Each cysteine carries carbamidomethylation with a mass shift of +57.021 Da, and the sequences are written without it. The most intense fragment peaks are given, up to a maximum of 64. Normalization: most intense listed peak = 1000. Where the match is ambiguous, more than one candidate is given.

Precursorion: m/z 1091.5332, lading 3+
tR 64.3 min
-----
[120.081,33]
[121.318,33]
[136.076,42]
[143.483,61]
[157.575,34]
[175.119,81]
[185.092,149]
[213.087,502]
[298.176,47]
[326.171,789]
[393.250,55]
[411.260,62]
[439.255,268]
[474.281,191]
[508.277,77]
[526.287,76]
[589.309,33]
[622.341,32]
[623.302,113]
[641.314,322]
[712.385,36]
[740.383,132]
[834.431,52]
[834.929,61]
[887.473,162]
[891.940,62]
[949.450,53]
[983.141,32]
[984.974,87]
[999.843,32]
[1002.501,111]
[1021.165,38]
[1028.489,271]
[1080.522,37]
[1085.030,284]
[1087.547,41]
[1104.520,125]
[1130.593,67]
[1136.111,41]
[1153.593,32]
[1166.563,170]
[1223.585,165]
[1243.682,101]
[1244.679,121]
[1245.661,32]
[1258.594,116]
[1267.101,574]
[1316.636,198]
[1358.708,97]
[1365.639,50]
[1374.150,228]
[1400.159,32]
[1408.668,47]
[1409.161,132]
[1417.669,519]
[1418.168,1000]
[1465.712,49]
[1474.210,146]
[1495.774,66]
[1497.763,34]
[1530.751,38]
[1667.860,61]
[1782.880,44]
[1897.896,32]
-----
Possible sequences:
- [Delta:H(2)C(2)]-ADLLSDVSNYISADDTAHDLKDANIDWLR 90%
Modifications: an acetaldehyde adduct on the N-terminus
Calculated monoisotopic mass: 3271.5633 Da
Error: +4.4 ppm
Backbone bonds with an ion: 23 of 28
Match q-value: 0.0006
Protein: Condensin complex subunit dpy-26 (dpy-26, G5EGE9)
Precursor neutral mass: 3271.578 Da
Order not shown by the fragments: A1-D2, T16-A17, A23-I25, W27-L28
Fragment assignments: y1+ = 175.119; y3+ = 474.281; y4+ = 589.309; y7+ = 887.473; y8+ = 1002.501; y9+ = 1130.593; y10+ = 1243.682; y10++ = 622.341; y11+ = 1358.708; y12+ = 1495.774; y14+ = 1667.860; y14++ = 834.431; y15+ = 1782.880; y15++ = 891.940; y16+ = 1897.896; y16++ = 949.450; y17++ = 984.974; y18++ = 1028.489; y19++ = 1085.030; y20++ = 1166.563; y21++ = 1223.585; y22++ = 1267.101; y23++ = 1316.636; y24++ = 1374.150; y25++ = 1417.669; y26++ = 1474.210; y26+++ = 983.141; y27++ = 1530.751; b2+ = 213.087; b3+ = 326.171; b4+ = 439.255; b5+ = 526.287; b6+ = 641.314; b7+ = 740.383; b10+ = 1104.520; b26++ = 1400.159; y22-NH3++ = 1258.594; y24-NH3++ = 1365.639; y25-H2O++ = 1408.668; y25-NH3++ = 1409.161; b5-H2O+ = 508.277; b6-H2O+ = 623.302; a2+ = 185.092; a3+ = 298.176; a4+ = 411.260; a7+ = 712.385; Y immonium = 136.076; y14++ iso1 = 834.929; y10+ iso1 = 1244.679; y25++ iso1 = 1418.168

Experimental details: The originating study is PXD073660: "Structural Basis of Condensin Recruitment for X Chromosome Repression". The sample was taken from Caenorhabditis elegans. Recorded for this sample: treatment: BS3 cross-linking; dose: 0.5 mM BS3; extract: in-gel trypsin digest of cross-linked bands. Peptides were generated by digestion with trypsin. Measurements were performed with Orbitrap Ascend as the instrument.